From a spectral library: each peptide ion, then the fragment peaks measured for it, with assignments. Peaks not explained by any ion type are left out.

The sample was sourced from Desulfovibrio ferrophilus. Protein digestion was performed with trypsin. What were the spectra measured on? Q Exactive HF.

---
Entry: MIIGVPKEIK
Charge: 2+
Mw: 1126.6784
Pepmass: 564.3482
mz_array: [84.081,86.097,102.055,104.053,129.102,130.086,143.118,147.113,171.113,217.137,226.155,245.132,260.197,270.181,355.197,389.237,442.285,468.279,614.388,770.480,883.561]
intensity_array: [18,50,3,16,31,8,4,11,6,100,15,42,7,3,8,4,4,6,36,20,27]
ann: ["imm. K-NH3","imm. L/I","imm. E","imm. M","y1-H2O","y1-NH3","IG-CO internal","y1","IG internal","a2","PK internal","b2","y2","IGV internal","PKE internal","y3","y8²⁺","PKEI internal","y5","y7","y8"]
Conf.: 99%